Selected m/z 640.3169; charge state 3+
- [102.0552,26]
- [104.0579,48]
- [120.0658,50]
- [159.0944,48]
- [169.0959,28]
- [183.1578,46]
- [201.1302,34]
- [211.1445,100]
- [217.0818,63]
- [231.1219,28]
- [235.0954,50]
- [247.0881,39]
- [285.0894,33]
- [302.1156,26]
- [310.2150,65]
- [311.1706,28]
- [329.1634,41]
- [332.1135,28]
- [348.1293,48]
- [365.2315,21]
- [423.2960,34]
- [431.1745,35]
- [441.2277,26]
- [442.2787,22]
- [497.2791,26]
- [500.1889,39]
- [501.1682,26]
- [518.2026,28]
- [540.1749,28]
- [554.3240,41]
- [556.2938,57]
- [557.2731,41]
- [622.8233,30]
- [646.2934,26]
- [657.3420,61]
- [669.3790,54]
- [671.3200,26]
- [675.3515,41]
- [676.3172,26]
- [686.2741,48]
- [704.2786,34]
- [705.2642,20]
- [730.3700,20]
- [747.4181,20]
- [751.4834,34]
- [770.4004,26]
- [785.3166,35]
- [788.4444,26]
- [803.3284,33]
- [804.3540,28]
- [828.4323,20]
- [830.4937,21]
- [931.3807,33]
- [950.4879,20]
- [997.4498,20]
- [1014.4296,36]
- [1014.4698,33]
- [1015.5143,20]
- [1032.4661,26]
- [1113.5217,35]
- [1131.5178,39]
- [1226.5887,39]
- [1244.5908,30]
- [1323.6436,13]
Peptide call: WDESWVQTVLPLVMDT, probability 99%
PTMs: none; Precursor mass error: +5.5 ppm; Explained intensity: 45%; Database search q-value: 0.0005; Neutral mass: 1917.929 Da; Residues the ladder does not order: W1-D2, E3-W5, P11-M14
Interpreted peaks: 310.22 -> int(VLP) | 217.08 -> y2-H2O | 657.34 -> y6-H2O | 120.07 -> y1 | 235.10 -> y2 | 348.13 -> y3-H2O | 159.09 -> W immonium | 686.27 -> b5-H2O | 675.35 -> y6 | 500.19 -> b4-H2O | 1131.52 -> b9 | 1226.59 -> b10-H2O | 1014.43 -> b8-H2O | 785.32 -> b6-H2O | 1113.52 -> b9-H2O | 423.30 -> int(VLPL) | 704.28 -> b5 | 803.33 -> b6 | 931.38 -> b7 | 1244.59 -> b10 | 332.11 -> int(DES) | 102.06 -> y1-H2O | 302.12 -> b2 | 770.40 -> y7-H2O | 1032.47 -> b8 | 1323.64 -> b11-H2O

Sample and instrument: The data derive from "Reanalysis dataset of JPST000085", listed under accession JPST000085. Source species: Homo sapiens. The sample: strain: 585A1 induced pluripotent stem cell line; material: cells. The proteins had been digested by trypsin. Run on TripleTOF 5600.